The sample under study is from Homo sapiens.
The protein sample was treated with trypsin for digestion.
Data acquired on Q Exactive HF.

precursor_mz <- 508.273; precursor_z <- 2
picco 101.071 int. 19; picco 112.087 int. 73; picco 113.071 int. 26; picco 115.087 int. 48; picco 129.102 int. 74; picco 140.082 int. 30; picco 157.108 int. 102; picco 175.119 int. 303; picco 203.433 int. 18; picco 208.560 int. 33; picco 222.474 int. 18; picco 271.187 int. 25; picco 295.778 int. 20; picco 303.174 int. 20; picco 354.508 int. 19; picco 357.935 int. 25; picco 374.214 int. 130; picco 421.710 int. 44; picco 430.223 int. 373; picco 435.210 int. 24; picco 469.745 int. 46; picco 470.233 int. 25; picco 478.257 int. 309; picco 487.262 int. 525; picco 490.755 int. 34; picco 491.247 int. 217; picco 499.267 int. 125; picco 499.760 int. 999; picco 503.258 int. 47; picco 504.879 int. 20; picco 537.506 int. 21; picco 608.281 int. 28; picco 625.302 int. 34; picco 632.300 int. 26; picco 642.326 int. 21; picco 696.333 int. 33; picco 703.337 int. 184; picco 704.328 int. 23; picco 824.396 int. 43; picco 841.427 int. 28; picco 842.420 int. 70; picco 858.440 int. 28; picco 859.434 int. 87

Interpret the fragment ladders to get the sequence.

A neutral mass of 1014.531 Da follows from the precursor at m/z 508.273 with charge 2+.

The y ladder begins at 19.018 (water plus a proton) and is read from the C-terminus:
y1 175.119: +156.101 = R
y2 303.174: +128.055 = Q
y3 374.214: +71.040 = A
y4 503.258: +129.044 = E
y5 632.300: +129.042 = E
y6 703.337: +71.037 = A
y7 859.434: +156.097 = R
End of the y ladder to MH+: 156.10 = R

b series, N-terminal residue first, counted from a proton (1.007):
b? 642.326: +641.319 = a gap, not read here
b? 841.427: +199.101 = a gap (could be A + Q, in either order)
The last b ion falls 156.10 short of MH+ minus water, which corresponds to R

The peptide RRAEEAQR is the match, with a theoretical mass of 1014.532 Da.

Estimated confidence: 99%
Annotated peaks: Q immonium (101.071), R-NH3 immonium (112.087), y1-H2O (157.108), y1 (175.119), y2 (303.174), y3 (374.214), y7-NH3(2+) (421.710), y7(2+) (430.223), precursor-H2O(2+) (499.267), precursor-NH3(2+) (499.760), y4 (503.258), b5-NH3 (625.302), y5 (632.300), b5 (642.326), y6 (703.337), b7-NH3 (824.396), b7 (841.427), y7 (859.434)